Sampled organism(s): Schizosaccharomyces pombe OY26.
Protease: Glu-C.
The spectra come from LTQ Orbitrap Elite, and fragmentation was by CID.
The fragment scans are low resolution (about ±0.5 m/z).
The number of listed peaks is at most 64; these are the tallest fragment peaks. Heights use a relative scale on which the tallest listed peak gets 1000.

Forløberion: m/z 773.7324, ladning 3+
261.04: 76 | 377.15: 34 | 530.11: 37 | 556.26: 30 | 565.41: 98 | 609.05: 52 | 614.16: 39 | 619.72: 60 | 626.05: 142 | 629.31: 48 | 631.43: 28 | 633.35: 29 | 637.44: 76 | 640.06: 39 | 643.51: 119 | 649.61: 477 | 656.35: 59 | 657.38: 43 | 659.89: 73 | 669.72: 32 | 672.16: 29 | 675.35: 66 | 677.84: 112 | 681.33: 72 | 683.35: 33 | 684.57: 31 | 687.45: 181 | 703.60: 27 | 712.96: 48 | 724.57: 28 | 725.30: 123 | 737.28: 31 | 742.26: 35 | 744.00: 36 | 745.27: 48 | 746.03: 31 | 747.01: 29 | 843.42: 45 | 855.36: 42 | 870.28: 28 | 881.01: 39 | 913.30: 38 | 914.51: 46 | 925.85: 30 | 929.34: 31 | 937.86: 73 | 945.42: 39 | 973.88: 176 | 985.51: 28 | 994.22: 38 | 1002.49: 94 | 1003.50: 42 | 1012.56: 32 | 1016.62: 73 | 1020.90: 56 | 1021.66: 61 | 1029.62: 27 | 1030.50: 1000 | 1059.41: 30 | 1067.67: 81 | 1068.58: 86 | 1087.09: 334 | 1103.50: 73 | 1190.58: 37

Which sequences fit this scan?
GKTLTKDLGGSASTGDFTHAILE
Reliability: confident

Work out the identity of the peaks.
{"y2+": 261.04, "b12++": 565.41, "b13++": 609.05, "b19+++": 626.05, "b6+": 629.31, "y12++": 631.43, "b20-H2O+++": 643.51, "b20+++": 649.61, "y6+": 683.35, "b21+++ or b15++": 687.45, "b9+": 914.51, "y8+": 945.42, "b20++": 973.88, "y9+": 1002.49, "y9+ isotope": 1003.50, "b21++": 1030.50, "y21++": 1067.67, "y10+": 1103.50, "y11+": 1190.58}

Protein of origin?
Isocitrate dehydrogenase [NAD] subunit 1, mitochondrial (idh1, O13696), residues 329 to 351.

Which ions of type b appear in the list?
b6, b9, b12, b13, b19, b20 and b21.